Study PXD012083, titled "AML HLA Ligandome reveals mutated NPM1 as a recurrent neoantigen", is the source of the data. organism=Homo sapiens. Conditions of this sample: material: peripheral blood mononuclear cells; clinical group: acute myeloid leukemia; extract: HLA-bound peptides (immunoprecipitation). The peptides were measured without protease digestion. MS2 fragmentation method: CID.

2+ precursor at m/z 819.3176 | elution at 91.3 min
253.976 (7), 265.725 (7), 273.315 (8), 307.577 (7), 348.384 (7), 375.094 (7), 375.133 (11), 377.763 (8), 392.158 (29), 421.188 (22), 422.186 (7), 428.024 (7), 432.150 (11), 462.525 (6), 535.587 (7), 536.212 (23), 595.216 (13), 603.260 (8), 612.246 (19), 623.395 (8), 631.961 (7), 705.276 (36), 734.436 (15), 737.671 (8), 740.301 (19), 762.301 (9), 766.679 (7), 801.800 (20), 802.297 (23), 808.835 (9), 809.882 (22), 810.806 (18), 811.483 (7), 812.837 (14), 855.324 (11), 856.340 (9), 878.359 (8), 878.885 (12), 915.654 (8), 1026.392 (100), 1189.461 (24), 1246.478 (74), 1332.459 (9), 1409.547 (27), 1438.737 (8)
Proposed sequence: NNYGYGNDGFDDRM
Posterior probability: 99%
Other candidates: none
PTMs: none; Mass error: -0.4 ppm; Share of listed intensity explained: 63%; Cleavages seen: 10 of 13; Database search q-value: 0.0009; Source protein: Heterogeneous nuclear ribonucleoprotein H3 (HNRNPH3, P31942); Protein positions: 157-170; Protein's organism: Homo sapiens; Measured neutral mass: 1636.621 Da; Order not shown by the fragments: G6-N7, G9-F10, R13-M14
Annotation: y3 (421.188); y4 (536.212); y6 (740.301); y7 (855.324); y9 (1026.392); y10 (1189.461); y11 (1246.478); y12 (1409.547); y12++ (705.276); y13++ (762.301); b3 (392.158); b5 (612.246); b12 (1332.459); b3-NH3 (375.133); b4-NH3 (432.150); b5-NH3 (595.216); prec-NH3++ (810.806)